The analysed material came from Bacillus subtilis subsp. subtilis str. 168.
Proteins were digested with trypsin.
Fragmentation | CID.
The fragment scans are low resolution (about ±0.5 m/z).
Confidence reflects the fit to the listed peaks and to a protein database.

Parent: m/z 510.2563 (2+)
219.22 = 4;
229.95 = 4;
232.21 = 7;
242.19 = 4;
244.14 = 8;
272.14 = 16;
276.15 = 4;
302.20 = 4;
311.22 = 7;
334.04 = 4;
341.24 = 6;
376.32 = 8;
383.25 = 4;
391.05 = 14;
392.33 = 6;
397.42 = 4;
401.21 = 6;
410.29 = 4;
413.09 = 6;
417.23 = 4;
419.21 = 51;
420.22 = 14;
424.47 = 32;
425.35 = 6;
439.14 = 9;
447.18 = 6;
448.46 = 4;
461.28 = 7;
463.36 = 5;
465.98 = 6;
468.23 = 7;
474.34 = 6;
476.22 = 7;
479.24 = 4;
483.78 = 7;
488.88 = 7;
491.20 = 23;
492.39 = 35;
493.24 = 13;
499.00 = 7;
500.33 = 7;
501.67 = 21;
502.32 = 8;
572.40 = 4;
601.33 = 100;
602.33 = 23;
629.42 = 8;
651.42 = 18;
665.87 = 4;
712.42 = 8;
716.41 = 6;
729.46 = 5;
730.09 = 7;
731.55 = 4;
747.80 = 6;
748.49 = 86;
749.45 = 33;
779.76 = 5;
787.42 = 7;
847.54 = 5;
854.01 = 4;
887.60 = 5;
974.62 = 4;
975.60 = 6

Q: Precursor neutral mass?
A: The expression (m/z − 1.00728) × 2 evaluates to 1018.498 Da.

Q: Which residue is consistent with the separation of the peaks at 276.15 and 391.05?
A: The residue matching the gap of 114.90 is aspartate (D), residue mass 115.03.

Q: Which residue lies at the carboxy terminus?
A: K = lysine.

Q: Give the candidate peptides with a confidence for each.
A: GDVFPIDEK
Certainty: 99%

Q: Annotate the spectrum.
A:
a3	244.14
b3	272.14
y2	276.15
y3	391.05
b4-H2O	401.21
b4	419.21
b4+i	420.22
y7^2	424.47
y5	601.33
y5+i	602.33
b6	629.42
a7	716.41
y6	748.49
y6+i	749.45
y7	847.54

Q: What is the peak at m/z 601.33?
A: Peak at m/z 601.33, assigned y5: the last 5 residues (PIDEK), charge 1+.

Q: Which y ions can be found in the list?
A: y2, y3, y5, y6 and y7.

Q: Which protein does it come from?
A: Probable transcription regulator ArfM (arfM, P46910), residues 78 to 86.